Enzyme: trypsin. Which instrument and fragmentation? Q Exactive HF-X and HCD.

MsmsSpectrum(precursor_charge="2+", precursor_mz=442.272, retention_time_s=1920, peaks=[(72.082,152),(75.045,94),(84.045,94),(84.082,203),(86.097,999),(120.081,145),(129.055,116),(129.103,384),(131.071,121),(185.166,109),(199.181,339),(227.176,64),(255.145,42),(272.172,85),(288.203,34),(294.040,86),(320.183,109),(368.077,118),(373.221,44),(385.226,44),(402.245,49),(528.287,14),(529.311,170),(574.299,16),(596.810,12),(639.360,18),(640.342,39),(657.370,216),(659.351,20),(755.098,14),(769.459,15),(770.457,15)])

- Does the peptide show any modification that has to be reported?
  No modifications to list.

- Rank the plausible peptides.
  LIQGVTPR, 99%

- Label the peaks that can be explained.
  72.08: V immonium; 84.05: Q-NH3 immonium; 86.10: L/I immonium; 199.18: a2+; 227.18: b2+; 255.15: y2-NH3+; 272.17: y2+; 320.18: y6-H2O++; 373.22: y3+; 529.31: y5+; 639.36: y6-H2O+; 640.34: y6-NH3+; 657.37: y6+; 770.46: y7+

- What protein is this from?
  DNA replication licensing factor MCM3 (PF3D7_0527000, Q8I3J5), residues 741 to 748.

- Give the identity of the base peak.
  m/z 86.097 is identified as L/I immonium, representing the immonium ion of leucine or isoleucine.

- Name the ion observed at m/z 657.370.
  The ion y6+ accounts for m/z 657.370: the last 6 residues (QGVTPR), charge 1+.

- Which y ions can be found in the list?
  y2, y3, y5, y6 and y7.